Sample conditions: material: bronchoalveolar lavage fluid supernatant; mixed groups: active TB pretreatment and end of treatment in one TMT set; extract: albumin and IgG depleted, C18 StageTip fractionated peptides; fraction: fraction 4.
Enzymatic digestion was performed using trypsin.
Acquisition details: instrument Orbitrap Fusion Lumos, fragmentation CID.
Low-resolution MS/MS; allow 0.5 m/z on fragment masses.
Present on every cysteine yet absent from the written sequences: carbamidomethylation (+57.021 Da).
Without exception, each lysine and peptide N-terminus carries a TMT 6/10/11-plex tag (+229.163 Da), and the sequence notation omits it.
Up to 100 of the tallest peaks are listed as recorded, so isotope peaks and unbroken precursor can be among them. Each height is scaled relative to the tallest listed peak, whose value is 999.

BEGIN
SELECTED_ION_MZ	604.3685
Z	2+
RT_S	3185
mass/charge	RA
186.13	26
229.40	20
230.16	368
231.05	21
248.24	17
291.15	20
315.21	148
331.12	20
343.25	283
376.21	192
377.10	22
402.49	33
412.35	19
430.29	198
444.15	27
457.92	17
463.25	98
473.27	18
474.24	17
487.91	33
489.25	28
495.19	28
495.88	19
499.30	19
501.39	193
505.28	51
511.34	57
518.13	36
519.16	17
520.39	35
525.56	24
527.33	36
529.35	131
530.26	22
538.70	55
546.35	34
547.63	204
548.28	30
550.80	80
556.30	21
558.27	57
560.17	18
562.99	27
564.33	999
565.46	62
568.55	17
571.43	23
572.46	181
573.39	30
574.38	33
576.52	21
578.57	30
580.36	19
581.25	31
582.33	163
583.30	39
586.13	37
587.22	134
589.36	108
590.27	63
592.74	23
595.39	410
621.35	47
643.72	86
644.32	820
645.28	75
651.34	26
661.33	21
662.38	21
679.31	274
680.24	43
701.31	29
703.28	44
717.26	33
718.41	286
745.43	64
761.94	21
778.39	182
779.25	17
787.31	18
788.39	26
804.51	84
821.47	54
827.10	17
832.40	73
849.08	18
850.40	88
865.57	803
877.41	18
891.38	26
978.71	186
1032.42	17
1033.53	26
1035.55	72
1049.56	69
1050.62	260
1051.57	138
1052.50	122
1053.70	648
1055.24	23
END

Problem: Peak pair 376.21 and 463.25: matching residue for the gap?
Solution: The residue matching the gap of 87.04 is serine (S), residue mass 87.03.

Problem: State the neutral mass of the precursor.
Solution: 1206.722 Da. Working: subtract the proton mass 1.00728 from the m/z, then multiply by 2.

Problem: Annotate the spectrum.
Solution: y1 +K = 376.21; y2 +S = 463.25; y3 +T = 564.33; y4 +D = 679.31; y5 +V = 778.39; y6 +S = 865.57; b1 +I = 343.25; b2 +S = 430.29; b3 +V = 529.35; b4 +D = 644.32; b5 +T = 745.43; b6 +S = 832.40; y3-H2O = 546.35; y4-H2O = 661.33; y4-NH3 = 662.38; b3-H2O = 511.34; a1 = 315.21; a3 = 501.39; precursor-H2O(2+) = 595.39; y1 isotope = 377.10; b3 isotope = 530.26; y3 isotope = 565.46; b4 isotope = 645.28; y4 isotope = 680.24; y5 isotope = 779.25

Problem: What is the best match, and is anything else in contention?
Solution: {"ISVDTSK": 0.99}

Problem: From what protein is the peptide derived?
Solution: Immunoglobulin heavy variable 4-31 (IGHV4-31, P0DP07), residues 90 to 96; number of other genes with the same peptide: 6.

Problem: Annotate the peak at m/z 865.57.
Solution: m/z 865.57 represents y6, namely the last 6 residues (SVDTSK), charge 1+.

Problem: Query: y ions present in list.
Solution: y1, y2, y3, y4, y5 and y6.

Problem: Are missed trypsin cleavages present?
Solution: Missed sites: 0.